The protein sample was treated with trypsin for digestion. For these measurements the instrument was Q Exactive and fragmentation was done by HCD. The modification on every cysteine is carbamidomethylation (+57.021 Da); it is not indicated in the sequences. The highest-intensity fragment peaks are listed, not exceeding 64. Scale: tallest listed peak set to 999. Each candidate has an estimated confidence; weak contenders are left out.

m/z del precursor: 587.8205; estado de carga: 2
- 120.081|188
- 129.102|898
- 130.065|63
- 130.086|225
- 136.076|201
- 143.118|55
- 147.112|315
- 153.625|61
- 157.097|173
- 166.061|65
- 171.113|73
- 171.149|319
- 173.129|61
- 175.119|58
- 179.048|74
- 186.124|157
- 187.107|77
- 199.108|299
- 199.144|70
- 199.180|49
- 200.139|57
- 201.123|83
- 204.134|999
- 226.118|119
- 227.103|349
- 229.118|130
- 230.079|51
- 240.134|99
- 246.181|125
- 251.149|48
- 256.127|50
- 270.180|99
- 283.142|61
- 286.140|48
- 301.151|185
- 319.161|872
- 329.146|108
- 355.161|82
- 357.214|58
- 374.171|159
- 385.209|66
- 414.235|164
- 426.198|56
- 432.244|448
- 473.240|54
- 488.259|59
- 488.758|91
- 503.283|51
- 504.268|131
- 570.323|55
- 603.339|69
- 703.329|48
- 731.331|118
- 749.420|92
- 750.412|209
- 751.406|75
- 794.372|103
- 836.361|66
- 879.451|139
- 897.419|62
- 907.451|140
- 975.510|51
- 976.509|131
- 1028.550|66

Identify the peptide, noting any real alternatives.
VVPEFVEQ(+0.98)VK [95%]

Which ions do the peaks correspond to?
120.081 (immonium F); 129.102 (y1-H2O); 130.086 (y1-NH3); 147.112 (y1); 171.149 (a2); 199.144 (b2); 246.181 (y2); 357.214 (y3-H2O); 374.171 (internal PEF); 473.240 (internal VPEF); 488.758 (y8++); 504.268 (y4); 603.339 (y5); 731.331 (internal PEFVEQ(+0.98)); 750.412 (y6); 879.451 (y7); 976.509 (y8); 1028.550 (b9)

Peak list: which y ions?
y1, y2, y4, y5, y6, y7 and y8.

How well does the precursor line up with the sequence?
The calculated m/z comes out at 587.8213, for an error of -1.4 ppm.

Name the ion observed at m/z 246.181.
For m/z 246.181, the assignment is y2: the last 2 residues (VK), charge 1+.

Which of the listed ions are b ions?
b2 and b9.